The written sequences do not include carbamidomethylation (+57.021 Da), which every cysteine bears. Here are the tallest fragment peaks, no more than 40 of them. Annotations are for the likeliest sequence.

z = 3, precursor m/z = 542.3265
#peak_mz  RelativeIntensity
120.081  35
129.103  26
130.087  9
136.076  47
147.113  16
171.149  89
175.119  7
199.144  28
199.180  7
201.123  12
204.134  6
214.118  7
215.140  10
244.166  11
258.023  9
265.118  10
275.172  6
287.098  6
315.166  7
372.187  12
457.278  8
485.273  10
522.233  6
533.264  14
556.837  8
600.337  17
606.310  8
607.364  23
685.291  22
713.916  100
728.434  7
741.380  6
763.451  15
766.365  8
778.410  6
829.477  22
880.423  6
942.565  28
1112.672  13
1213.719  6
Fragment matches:
ion	m/z
y1	147.113
y3	275.172
y6	600.337
y7	728.434
y8	829.477
y9	942.565
y11	1112.672
y11 2+	556.837
y12	1213.719
y12 2+	607.364
y15 2+	713.916
y16 2+	763.451
b2	199.144
y1-H2O	129.103
y1-NH3	130.087
y2-NH3	201.123
y5-H2O	485.273
a2	171.149
internal VGG	214.118
internal IT	215.140
internal GGVT	315.166
Candidate peptides:
* VVGGVTGIITKPVEGAK (0.99)
Mods: none
Molecular formula: C73H129N19O22
Matched intensity: 66%
Bonds covered: 10 of 16
Protein match: Intermembrane lipid transfer protein VPS13C (VPS13C, Q709C8)
Position in protein: 3528-3544
Species: Homo sapiens
Stretches of unproven order: G3-V5, G7-I8, P12-E14, G15-A16

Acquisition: organism=Homo sapiens. Experimental condition: material: glioblastoma cell line cells. The method of fragmentation was HCD.